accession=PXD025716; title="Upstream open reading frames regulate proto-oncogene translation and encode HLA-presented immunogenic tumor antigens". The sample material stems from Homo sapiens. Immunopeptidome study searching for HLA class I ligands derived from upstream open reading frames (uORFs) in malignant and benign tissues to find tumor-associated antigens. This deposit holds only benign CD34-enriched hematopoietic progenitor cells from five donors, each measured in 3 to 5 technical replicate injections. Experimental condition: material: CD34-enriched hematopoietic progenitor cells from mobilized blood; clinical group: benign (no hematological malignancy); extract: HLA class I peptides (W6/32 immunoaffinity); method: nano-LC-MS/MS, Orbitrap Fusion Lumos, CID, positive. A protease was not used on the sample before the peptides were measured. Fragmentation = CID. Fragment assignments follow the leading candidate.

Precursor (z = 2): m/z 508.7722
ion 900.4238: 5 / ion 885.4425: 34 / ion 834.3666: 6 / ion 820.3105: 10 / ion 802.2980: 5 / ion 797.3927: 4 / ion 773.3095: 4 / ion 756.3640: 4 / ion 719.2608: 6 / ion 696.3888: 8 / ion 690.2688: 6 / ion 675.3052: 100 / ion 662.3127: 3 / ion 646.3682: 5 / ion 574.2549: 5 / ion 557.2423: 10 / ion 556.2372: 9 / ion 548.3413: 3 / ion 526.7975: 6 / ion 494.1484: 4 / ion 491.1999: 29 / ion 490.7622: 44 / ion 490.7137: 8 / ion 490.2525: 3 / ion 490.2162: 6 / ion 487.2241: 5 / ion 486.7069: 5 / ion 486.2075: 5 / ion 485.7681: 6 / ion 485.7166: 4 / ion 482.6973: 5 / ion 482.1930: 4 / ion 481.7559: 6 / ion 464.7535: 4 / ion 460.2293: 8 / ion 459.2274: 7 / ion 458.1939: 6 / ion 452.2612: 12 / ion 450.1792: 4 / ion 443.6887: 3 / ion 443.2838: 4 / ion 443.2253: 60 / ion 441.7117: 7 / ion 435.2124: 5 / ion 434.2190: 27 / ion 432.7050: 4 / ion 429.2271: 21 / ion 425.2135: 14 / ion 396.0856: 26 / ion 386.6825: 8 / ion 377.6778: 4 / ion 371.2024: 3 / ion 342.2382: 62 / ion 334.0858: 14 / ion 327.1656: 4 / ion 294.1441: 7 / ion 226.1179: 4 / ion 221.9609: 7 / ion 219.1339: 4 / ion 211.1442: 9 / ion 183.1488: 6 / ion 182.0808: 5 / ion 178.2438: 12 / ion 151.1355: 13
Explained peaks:
y3 +PII	342.2382
y4 +T	443.2838
b4	487.2241
b5 +S	574.2549
b6 +T	675.3052
b7 2+ +P	386.6825
b8 +I	885.4425
b8 2+	443.2253
b7-H2O 2+	377.6778
b8-H2O 2+	434.2190
a4	459.2274
PI-CO internal	183.1488
PI internal	211.1442
Proposed peptides:
1. SRDQSTPII, 99%
PTMs: none
Chemical formula: C42H73N13O16
Protein: Nuclear receptor subfamily 2 group C member 2 (NR2C2, P49116)
Protein's organism: Homo sapiens
Neutral mass: 1015.530 Da
Order not shown by the fragments: S1-Q4